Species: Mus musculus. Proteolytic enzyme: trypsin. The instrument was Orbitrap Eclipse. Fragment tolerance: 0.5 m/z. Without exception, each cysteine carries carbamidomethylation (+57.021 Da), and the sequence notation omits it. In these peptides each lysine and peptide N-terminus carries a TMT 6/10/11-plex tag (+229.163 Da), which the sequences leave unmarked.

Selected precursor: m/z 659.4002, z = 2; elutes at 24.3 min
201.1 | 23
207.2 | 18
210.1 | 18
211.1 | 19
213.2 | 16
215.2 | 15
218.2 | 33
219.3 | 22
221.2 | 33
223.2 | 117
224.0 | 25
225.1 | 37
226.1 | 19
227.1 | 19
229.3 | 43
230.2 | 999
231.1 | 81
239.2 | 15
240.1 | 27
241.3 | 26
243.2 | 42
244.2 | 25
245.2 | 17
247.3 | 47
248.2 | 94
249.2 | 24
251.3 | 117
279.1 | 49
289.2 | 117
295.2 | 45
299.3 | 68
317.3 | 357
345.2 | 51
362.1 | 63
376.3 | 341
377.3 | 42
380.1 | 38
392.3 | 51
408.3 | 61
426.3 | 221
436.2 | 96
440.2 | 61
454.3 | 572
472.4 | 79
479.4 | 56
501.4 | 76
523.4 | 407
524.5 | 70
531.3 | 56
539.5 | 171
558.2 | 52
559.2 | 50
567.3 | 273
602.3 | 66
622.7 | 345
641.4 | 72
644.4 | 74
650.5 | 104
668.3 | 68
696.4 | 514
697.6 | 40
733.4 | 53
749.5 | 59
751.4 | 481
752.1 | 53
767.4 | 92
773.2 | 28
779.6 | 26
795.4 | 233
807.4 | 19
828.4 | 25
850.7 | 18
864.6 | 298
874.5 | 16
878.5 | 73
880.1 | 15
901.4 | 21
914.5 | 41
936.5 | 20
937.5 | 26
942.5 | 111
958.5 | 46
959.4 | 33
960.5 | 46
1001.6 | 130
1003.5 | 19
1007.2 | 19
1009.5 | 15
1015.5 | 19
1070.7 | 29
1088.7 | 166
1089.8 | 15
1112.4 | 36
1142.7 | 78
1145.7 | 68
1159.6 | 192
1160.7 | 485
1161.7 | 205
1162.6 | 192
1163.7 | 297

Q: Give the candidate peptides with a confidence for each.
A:
#1 SHIEVFK | confident, 99%

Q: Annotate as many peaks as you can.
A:
376.3: y1+
523.4: y2+
751.4: y4+
864.6: y5+
1001.6: y6+
501.4: y6++
317.3: b1+
454.3: b2+
567.3: b3+
696.4: b4+
795.4: b5+
942.5: b6+
733.4: y4-H2O+
436.2: b2-H2O+
289.2: a1+
426.3: a2+
539.5: a3+
767.4: a5+
650.5: prec-H2O++
377.3: y1+ iso1
524.5: y2+ iso1
697.6: b4+ iso1

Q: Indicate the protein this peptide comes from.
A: Alpha-N-acetylgalactosaminidase (Naga, Q9QWR8), residues 322 to 328.

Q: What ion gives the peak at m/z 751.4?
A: At m/z 751.4: y4+, corresponding to the last 4 residues (EVFK), charge 1+.

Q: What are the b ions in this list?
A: b1, b2, b3, b4, b5 and b6.